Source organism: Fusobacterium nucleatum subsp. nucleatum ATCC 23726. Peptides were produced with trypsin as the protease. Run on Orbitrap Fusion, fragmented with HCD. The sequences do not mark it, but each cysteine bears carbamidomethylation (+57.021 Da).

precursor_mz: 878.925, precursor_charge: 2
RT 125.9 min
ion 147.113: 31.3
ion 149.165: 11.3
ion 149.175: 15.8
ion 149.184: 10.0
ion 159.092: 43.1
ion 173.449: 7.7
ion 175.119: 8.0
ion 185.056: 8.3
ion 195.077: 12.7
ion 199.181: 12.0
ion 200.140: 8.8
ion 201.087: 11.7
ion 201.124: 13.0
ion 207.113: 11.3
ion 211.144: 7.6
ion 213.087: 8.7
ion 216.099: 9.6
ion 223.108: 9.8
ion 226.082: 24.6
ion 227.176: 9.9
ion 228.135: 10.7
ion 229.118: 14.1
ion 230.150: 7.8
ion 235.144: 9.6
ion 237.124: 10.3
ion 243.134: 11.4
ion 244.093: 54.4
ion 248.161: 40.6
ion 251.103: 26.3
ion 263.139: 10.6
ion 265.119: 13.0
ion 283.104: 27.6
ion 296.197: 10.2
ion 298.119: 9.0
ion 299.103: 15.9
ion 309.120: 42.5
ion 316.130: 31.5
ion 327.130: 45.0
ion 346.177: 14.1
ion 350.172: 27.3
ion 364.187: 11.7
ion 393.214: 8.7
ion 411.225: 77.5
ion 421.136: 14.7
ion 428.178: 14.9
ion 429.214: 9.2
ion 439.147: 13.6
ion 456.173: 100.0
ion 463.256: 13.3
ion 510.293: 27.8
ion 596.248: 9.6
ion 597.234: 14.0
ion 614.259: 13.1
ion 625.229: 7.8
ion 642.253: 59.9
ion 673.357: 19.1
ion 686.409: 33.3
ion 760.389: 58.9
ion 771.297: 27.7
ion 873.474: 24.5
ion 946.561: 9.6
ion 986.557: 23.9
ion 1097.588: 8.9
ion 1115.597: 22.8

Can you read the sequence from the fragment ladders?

Charge 2+ and m/z 878.925 put the neutral mass of the precursor at 1755.835 Da.

y fragments, read from the C-terminus, starting with one water and one proton (19.018):
y1 147.113: +128.095 = K
y2 248.161: +101.048 = T
y3 411.225: +163.064 = Y
y4 510.293: +99.068 = V
y5 673.357: +163.064 = Y
y6 760.389: +87.032 = S
y7 873.474: +113.085 = L/I
y8 986.557: +113.083 = L/I
y9 1115.597: +129.040 = E
End of the y ladder to MH+: 641.25 = an open gap

The b series is read from the N-terminus and starts from a proton (1.007):
b2 213.087: +212.080 = a mass that would fit D + P
b3 327.130: +114.043 = N
b4 456.173: +129.043 = E
b5 642.253: +186.080 = W
b6 771.297: +129.044 = E

From these steps alone: [212.080 Da]NEWELLSYVYTK. I and L are not distinguished.

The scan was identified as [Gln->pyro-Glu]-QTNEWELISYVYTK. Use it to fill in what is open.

Gap 212.080 -> [Gln->pyro-Glu]-QT (212.080)
Peptide mass: 1755.836 Da (calculated).

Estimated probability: 99%
Interpreted peaks: {"y1": 147.11, "imm. W": 159.09, "b2-H2O": 195.08, "internal LI-CO": 199.18, "internal IS": 201.12, "b2": 213.09, "internal TN": 216.10, "internal SY-CO": 223.11, "internal NE-H2O": 226.08, "internal LI": 227.18, "y2-H2O": 230.15, "internal YV-CO": 235.14, "internal YT-CO": 237.12, "internal EL": 243.13, "internal NE": 244.09, "y2": 248.16, "internal SY": 251.10, "internal YV": 263.14, "internal YT": 265.12, "internal EW-H2O": 298.12, "b3-H2O": 309.12, "internal EW": 316.13, "b3": 327.13, "internal ISY-H2O": 346.18, "internal SYV": 350.17, "internal ISY": 364.19, "y3-H2O": 393.21, "y3": 411.23, "a4": 428.18, "internal WEL": 429.21, "b4-NH3": 439.15, "b4": 456.17, "internal ISYV": 463.26, "y4": 510.29, "a5": 614.26, "b5-NH3": 625.23, "b5": 642.25, "y5": 673.36, "y6": 760.39, "b6": 771.30, "y7": 873.47, "y8": 986.56, "y9-H2O": 1097.59, "y9": 1115.60}